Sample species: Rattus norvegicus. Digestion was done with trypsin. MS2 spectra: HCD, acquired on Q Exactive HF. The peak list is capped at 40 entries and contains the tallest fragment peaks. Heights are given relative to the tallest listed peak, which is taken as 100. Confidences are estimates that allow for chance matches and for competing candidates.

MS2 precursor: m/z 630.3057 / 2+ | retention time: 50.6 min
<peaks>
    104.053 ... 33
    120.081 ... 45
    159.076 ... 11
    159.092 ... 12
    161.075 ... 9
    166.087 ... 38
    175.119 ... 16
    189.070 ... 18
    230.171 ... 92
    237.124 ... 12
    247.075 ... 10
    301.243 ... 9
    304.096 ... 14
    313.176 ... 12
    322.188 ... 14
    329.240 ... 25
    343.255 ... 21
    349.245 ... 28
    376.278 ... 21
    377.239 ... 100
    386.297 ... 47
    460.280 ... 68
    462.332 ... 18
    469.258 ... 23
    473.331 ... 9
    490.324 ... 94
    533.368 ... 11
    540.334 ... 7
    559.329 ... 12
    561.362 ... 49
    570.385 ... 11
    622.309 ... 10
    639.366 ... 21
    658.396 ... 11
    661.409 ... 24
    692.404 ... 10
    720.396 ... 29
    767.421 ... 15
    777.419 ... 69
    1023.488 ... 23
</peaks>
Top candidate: (+229.16)-VMPYGMDAF (99%)
Elemental formula: C55[13C]4H87N10[15N]O15S2
Calculated monoisotopic mass: 1258.5929 Da
Intensity explained: 42%
Cleavages seen: 6 of 8
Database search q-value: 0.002
Measured neutral mass: 1258.597 Da
Cleavage: one end was not made by the enzyme
Residues the ladder does not order: P3-Y4, M6-D7
Peak labels:
<peaks>
    104.053 ... 33 imm. M
    120.081 ... 45 imm. F
    159.076 ... 11 n/a
    159.092 ... 12 n/a
    161.075 ... 9 n/a
    166.087 ... 38 y1
    175.119 ... 16 n/a
    189.070 ... 18 n/a
    230.171 ... 92 tag ion
    237.124 ... 12 y2
    247.075 ... 10 n/a
    301.243 ... 9 a1
    304.096 ... 14 internal-GMD
    313.176 ... 12 n/a
    322.188 ... 14 n/a
    329.240 ... 25 b1
    343.255 ... 21 n/a
    349.245 ... 28 n/a
    376.278 ... 21 n/a
    377.239 ... 100 n/a
    386.297 ... 47 n/a
    460.280 ... 68 b2
    462.332 ... 18 n/a
    469.258 ... 23 n/a
    473.331 ... 9 n/a
    490.324 ... 94 n/a
    533.368 ... 11 n/a
    540.334 ... 7 n/a
    559.329 ... 12 n/a
    561.362 ... 49 n/a
    570.385 ... 11 n/a
    622.309 ... 10 n/a
    639.366 ... 21 n/a
    658.396 ... 11 n/a
    661.409 ... 24 n/a
    692.404 ... 10 a4
    720.396 ... 29 b4
    767.421 ... 15 n/a
    777.419 ... 69 b5
    1023.488 ... 23 b7
</peaks>